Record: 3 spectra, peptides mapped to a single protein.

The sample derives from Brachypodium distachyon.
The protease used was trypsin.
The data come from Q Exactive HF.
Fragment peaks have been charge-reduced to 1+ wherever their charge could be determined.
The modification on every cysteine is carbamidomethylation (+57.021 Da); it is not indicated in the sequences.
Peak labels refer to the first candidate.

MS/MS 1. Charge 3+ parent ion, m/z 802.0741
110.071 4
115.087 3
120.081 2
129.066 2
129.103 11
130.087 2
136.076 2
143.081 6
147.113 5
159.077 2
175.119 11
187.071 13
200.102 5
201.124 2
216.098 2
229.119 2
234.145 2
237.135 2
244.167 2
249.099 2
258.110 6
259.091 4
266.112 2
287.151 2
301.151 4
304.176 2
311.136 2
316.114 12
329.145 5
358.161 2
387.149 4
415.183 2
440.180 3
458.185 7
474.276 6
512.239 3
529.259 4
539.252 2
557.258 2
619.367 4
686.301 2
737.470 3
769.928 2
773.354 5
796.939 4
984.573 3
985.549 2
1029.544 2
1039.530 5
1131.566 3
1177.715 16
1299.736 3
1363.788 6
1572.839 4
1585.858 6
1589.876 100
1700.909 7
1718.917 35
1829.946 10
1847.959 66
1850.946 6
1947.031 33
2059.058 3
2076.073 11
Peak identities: {"y1": 175.12, "y7": 737.47, "y11": 1177.72, "y13": 1363.79, "y15": 1589.88, "y16": 1718.92, "y17": 1847.96, "y18": 1947.03, "y19": 2076.07, "y21^2+": 1131.57, "b2": 143.08, "b3": 200.10, "b4": 329.15, "b5": 458.19, "b6": 557.26, "b7": 686.30, "y15-NH3": 1572.84, "y16-H2O": 1700.91, "y17-H2O": 1829.95, "y19-NH3": 2059.06, "y19-H2O^2+": 1029.54, "b4-H2O": 311.14, "b5-H2O": 440.18, "a2": 115.09, "a4": 301.15, "a6": 529.26, "internal AG": 129.07, "internal GE-CO": 159.08, "internal GE": 187.07, "internal EV-CO": 201.12, "internal EV": 229.12, "internal AGE": 258.11, "internal EE": 259.09, "internal GEE": 316.11, "internal EEV": 358.16, "internal AGEE": 387.15, "internal GEEV": 415.18, "internal PEADV": 512.24}
Peptide: AAGEEVEEPEADVNARPAVPVVR
Est. probability: 99%

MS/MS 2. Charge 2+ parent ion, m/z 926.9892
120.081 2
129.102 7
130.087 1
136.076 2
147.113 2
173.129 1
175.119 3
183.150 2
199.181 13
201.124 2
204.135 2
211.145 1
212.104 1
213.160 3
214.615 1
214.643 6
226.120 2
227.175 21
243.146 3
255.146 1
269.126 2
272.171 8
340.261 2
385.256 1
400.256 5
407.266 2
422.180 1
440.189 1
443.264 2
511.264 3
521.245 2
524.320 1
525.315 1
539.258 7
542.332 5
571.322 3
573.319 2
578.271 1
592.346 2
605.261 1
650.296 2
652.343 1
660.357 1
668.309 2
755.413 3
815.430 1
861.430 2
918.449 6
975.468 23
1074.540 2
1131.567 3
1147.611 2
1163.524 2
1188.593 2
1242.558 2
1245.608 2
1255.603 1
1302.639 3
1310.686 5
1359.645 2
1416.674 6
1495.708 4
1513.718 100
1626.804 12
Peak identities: {"y1": 175.12, "y2": 272.17, "y3": 385.26, "y5": 573.32, "y6": 660.36, "y9": 861.43, "y10": 918.45, "y11": 975.47, "y12": 1074.54, "y13": 1131.57, "y14": 1188.59, "y15": 1245.61, "y16": 1302.64, "y17": 1359.65, "y18": 1416.67, "y19": 1513.72, "y20": 1626.80, "b2": 227.18, "b3": 340.26, "y2-NH3": 255.15, "y19-H2O": 1495.71, "a2": 199.18, "internal LP-CO": 183.15, "internal LP": 211.15, "internal PGG": 212.10, "internal PGGG": 269.13}
Peptide: LILPGGGGGGVGGGGSSGMLPR
Est. probability: 99%

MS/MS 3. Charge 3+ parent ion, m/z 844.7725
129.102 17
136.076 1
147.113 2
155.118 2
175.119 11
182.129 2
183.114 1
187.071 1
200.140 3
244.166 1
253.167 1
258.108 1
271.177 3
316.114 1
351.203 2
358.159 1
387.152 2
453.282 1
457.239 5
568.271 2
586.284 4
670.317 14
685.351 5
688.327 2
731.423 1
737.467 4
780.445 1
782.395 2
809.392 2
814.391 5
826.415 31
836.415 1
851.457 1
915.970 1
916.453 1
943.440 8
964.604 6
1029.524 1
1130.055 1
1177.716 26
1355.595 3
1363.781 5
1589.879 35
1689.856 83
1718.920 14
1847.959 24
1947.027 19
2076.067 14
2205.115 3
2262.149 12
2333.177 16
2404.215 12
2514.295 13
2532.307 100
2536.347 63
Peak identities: {"y1": 175.12, "y7": 737.47, "y9": 964.60, "y11": 1177.72, "y13": 1363.78, "y15": 1589.88, "y16": 1718.92, "y17": 1847.96, "y18": 1947.03, "y19": 2076.07, "y20": 2205.12, "y21": 2262.15, "y22": 2333.18, "y23": 2404.22, "b2": 200.14, "b3": 271.18, "b5": 457.24, "b6": 586.28, "b7": 685.35, "b8": 814.39, "b9": 943.44, "b13": 1355.60, "b22^2+": 1130.06, "y4-NH3": 453.28, "y16-NH3^2+": 851.46, "y17-NH3^2+": 915.97, "y19-H2O^2+": 1029.52, "b2-H2O": 182.13, "b2-NH3": 183.11, "b3-H2O": 253.17, "b6-H2O": 568.27, "p": 2532.31, "internal GE": 187.07, "internal AGE": 258.11, "internal GEE": 316.11, "internal EEV": 358.16, "internal AGEE": 387.15}
Peptide: KAAGEEVEEPEADVNARPAVPVVR
Est. probability: 99%

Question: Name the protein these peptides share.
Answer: Rubisco accumulation factor 1 C-terminal domain-containing protein (LOC100844485, I1I4C8).

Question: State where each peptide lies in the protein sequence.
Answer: LILPGGGGGGVGGGGSSGMLPR (55-76), KAAGEEVEEPEADVNARPAVPVVR (292-315), AAGEEVEEPEADVNARPAVPVVR (293-315).

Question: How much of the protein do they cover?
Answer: 46 of its 469 residues (10%).